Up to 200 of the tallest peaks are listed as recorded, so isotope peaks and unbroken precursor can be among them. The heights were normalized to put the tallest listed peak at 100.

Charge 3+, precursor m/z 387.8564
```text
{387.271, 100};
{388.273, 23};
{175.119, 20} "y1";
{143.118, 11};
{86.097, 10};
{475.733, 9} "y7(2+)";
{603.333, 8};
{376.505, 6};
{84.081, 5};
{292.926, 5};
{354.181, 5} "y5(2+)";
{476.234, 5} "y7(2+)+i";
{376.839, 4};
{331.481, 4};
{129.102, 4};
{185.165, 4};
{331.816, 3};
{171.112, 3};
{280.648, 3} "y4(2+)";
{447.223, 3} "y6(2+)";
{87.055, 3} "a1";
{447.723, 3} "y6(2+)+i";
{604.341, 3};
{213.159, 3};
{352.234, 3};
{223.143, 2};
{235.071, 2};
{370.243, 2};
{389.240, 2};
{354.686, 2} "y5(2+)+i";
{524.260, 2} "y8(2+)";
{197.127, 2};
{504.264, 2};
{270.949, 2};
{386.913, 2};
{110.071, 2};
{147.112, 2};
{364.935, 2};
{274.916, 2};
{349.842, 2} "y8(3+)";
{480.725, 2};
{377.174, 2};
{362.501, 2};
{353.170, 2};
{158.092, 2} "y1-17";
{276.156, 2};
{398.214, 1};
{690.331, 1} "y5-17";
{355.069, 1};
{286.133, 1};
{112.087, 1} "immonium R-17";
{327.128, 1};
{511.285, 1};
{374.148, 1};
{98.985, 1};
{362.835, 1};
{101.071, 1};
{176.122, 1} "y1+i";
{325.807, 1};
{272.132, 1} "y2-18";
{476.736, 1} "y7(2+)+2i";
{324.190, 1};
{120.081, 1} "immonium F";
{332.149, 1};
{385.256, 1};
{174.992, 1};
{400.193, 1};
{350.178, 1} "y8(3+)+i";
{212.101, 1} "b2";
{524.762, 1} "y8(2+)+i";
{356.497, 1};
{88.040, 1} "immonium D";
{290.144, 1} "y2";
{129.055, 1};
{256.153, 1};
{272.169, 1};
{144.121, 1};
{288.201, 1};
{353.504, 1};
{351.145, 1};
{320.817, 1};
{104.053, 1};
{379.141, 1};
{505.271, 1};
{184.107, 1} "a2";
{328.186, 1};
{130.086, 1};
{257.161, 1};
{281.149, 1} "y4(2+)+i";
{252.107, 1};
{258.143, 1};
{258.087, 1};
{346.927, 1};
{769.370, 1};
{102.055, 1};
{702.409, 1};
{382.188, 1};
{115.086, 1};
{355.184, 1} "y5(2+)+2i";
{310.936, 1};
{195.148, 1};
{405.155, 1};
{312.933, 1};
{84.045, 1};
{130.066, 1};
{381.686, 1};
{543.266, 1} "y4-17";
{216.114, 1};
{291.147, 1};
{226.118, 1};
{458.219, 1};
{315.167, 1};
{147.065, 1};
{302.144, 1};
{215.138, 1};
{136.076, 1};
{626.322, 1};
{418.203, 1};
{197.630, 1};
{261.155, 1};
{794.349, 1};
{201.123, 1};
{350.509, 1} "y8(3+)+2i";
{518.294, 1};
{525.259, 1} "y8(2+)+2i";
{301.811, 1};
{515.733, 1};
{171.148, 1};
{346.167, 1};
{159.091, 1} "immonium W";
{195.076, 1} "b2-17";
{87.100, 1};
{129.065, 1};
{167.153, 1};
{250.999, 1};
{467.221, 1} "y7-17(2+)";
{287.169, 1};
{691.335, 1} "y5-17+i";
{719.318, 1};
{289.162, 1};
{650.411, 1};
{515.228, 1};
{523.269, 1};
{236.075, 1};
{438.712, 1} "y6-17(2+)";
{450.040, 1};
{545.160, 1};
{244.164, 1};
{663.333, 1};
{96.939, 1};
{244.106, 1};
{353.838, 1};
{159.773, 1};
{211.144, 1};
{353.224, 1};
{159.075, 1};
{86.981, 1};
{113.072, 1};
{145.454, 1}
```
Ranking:
#1 NPGWFNRDR (very strong, 99%)
Precursor error: -0.1 ppm | Bonds covered: 7 of 8 | Taxon: Bacillus atrophaeus

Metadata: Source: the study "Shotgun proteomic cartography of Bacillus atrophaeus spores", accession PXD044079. The sample was prepared from Bacillus atrophaeus ATCC 9372. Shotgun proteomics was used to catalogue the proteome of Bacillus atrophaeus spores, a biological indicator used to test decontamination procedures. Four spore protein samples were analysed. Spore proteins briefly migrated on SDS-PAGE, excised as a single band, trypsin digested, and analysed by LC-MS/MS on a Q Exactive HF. Experimental condition: strain: ATCC 9372; material: spores; extract: SDS-PAGE single band, trypsin digest. Proteolysis: trypsin. Data were collected on Q Exactive HF.